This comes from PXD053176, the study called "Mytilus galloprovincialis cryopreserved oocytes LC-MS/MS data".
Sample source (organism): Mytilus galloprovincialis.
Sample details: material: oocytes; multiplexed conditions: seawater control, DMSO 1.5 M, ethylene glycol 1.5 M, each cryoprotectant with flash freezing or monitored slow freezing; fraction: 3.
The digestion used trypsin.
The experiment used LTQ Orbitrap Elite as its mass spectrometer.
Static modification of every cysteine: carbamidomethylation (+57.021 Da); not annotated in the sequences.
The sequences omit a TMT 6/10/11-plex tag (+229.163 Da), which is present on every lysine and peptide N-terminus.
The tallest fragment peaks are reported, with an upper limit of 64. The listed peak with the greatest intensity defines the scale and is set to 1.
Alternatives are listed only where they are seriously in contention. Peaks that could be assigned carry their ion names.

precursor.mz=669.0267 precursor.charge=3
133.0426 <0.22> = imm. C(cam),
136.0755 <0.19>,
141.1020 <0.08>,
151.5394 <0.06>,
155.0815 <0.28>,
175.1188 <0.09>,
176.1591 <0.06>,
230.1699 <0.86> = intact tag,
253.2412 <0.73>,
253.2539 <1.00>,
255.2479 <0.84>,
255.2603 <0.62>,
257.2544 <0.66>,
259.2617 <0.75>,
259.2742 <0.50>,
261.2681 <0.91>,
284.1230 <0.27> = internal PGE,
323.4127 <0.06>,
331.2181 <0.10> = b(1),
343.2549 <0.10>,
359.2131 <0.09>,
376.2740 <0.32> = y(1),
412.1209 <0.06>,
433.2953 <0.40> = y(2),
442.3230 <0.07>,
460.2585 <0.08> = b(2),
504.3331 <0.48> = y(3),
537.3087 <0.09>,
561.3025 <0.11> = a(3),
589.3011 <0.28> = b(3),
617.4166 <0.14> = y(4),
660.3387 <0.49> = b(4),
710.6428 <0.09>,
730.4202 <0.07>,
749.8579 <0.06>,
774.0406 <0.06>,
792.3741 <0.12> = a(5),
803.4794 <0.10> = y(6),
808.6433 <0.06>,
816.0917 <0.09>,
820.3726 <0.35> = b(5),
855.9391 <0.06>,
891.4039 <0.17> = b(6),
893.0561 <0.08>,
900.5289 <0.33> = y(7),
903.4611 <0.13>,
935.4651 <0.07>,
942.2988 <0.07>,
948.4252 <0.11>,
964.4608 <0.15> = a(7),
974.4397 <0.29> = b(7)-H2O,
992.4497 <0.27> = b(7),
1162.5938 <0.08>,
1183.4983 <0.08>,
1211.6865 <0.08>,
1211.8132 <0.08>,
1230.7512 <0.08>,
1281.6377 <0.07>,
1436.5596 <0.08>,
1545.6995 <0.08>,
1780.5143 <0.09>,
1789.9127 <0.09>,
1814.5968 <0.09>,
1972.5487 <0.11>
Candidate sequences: {"TEEACATLPGELAGK": "99%"}
Modified residues: only the fixed ones
Error: -1.0 ppm
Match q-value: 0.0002
Protein: Arginine kinase (MGAL_10B039074, A0A8B6G3L2)
Position in protein: 168-182
Neutral mass: 2004.058 Da
Order not fixed by the main ion series: G10-E11